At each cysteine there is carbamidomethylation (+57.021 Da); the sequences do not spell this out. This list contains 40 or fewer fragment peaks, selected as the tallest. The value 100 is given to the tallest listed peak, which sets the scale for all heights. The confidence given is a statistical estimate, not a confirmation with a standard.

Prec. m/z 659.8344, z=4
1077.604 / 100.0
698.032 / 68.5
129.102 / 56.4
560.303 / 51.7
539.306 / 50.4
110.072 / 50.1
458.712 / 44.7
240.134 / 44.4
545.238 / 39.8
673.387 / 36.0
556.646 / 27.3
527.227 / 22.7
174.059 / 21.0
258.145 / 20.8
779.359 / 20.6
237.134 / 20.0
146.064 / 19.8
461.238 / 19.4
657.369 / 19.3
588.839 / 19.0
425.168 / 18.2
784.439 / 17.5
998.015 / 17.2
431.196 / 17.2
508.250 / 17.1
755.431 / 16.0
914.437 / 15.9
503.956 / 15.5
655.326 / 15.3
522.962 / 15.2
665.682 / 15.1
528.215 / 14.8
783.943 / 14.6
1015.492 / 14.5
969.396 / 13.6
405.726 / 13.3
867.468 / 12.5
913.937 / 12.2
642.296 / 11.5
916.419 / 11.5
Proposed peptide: [+42.0106]-MEKNPPDDTGPVHVPLGHIVANEK
Confidence: 0.99
Precursor error: +0.8 ppm
Explained intensity: 84%
Bonds covered: 15 of 23
From protein: Fanconi anemia core complex-associated protein 24 (FAAP24, Q9BTP7)
Protein positions: 1-24
Measured neutral mass: 2635.308 Da
Assigned peaks:
  1077.604 y10
  698.032 y20+++
  129.102 y1-H2O
  560.303 y5
  539.306 y10++
  110.072 imm(H)
  545.238 b4
  673.387 y6
  556.646 y16+++
  527.227 b4-H2O
  174.059 b1
  258.145 y2-H2O
  237.134 internal VH
  146.064 a1
  461.238 y4
  657.369 y12++
  588.839 y11++
  425.168 internal PPDD
  784.439 y15++ 13C
  998.015 y19++
  431.196 b3
  755.431 y14++
  914.437 b17++ 13C
  503.956 y14+++
  522.962 y15+++
  665.682 y19+++
  528.215 b4-NH3
  783.943 y15++
  969.396 b8
  405.726 y7++
  867.468 y8
  913.937 b17++
  642.296 b5

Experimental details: Taxonomy: Homo sapiens. For digestion, trypsin was used. MS2 fragmentation method: HCD.